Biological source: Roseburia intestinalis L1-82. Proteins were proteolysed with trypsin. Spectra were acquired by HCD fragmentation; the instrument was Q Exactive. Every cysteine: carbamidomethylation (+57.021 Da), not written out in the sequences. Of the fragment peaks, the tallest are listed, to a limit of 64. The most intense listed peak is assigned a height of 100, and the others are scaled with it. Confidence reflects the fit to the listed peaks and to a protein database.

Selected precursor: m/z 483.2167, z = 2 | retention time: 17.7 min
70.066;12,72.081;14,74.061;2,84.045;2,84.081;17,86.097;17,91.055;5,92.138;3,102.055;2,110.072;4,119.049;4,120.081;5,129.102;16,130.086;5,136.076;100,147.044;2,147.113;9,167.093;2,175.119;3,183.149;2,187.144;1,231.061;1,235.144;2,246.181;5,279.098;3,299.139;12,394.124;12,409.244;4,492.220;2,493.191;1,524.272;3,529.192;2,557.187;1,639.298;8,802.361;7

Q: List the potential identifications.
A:
* YYDDYVK, 0.99

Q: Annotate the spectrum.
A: immonium Y 136.076; immonium K-NH3 84.081; y1-H2O 129.102; immonium V 72.081; int. YDD 394.124; a2 299.139; y1 147.113; y5 639.298; y6 802.361; y1-NH3 130.086; y2 246.181; y3 409.244; y4 524.272; int. YD 279.098; a4 529.192; b4 557.187; int. DD 231.061; int. DDYV 493.191

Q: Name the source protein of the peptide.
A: 2-hydroxyacid dehydrogenase (RIL182_03863, A0AAQ2UFW5), residues 118 to 124.

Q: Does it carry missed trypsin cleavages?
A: No.

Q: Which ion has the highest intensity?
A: m/z 136.076 is assigned as immonium Y, that is, the immonium ion of tyrosine.

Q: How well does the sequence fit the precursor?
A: m/z calculated: 483.2162. Resulting error: +1.1 ppm.